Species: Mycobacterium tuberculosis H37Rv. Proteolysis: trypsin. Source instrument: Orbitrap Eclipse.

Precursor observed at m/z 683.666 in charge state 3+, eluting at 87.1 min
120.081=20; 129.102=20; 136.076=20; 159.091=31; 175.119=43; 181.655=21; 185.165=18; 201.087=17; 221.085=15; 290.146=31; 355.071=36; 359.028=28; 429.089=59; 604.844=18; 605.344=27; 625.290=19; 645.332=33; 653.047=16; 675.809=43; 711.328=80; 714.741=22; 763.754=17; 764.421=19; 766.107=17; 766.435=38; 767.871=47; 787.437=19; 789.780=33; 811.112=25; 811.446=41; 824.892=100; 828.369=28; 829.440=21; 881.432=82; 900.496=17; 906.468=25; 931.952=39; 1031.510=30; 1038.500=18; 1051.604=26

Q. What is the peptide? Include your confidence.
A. WTINLATGAVTAEC(+57.02)RDDR, 99%

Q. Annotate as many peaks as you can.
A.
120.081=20 n/a; 129.102=20 n/a; 136.076=20 n/a; 159.091=31 imm. W; 175.119=43 y1; 181.655=21 n/a; 185.165=18 n/a; 201.087=17 int(AE); 221.085=15 n/a; 290.146=31 y2; 355.071=36 n/a; 359.028=28 n/a; 429.089=59 n/a; 604.844=18 n/a; 605.344=27 n/a; 625.290=19 y11 2+; 645.332=33 n/a; 653.047=16 n/a; 675.809=43 y12 2+; 711.328=80 y13 2+; 714.741=22 n/a; 763.754=17 n/a; 764.421=19 n/a; 766.107=17 n/a; 766.435=38 n/a; 767.871=47 y14 2+; 787.437=19 n/a; 789.780=33 n/a; 811.112=25 n/a; 811.446=41 n/a; 824.892=100 y15 2+; 828.369=28 n/a; 829.440=21 n/a; 881.432=82 y16 2+; 900.496=17 n/a; 906.468=25 n/a; 931.952=39 y17 2+; 1031.510=30 n/a; 1038.500=18 n/a; 1051.604=26 n/a

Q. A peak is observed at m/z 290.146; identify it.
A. The ion y2 gives the peak at m/z 290.146; it corresponds to the last 2 residues (DR), charge 1+.

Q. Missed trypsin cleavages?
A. Yes: after R15 (1 in all).

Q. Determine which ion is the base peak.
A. m/z 824.892: y15 2+, the last 15 residues (NLATGAVTAECRDDR), charge 2+.

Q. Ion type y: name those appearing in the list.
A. y1, y2, y11, y12, y13, y14, y15, y16 and y17.